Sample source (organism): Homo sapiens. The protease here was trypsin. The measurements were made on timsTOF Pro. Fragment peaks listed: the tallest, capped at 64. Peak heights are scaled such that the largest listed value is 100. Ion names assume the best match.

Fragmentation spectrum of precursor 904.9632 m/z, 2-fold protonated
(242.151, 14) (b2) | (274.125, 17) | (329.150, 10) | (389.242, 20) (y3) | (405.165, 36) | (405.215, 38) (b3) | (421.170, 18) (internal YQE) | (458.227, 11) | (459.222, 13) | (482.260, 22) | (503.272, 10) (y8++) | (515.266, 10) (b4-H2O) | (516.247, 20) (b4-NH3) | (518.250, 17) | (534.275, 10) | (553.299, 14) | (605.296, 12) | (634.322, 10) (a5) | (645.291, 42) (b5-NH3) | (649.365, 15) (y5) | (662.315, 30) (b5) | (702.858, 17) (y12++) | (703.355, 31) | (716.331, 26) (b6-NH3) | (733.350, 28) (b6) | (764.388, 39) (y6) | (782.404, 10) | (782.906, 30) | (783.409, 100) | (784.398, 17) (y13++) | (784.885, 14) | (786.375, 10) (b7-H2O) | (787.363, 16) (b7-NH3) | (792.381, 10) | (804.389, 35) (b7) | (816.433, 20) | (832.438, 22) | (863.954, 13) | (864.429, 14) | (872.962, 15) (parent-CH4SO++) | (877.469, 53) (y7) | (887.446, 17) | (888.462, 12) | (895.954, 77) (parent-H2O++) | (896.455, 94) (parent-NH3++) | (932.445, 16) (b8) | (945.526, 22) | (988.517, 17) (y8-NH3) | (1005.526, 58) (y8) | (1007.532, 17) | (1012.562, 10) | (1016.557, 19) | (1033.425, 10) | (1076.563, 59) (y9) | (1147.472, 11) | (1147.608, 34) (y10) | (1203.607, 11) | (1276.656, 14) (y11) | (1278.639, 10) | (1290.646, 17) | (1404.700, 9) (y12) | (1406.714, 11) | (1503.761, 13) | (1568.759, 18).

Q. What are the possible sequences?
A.
1. QLYQEAAQLDM[Oxidation]LLEK (0.99)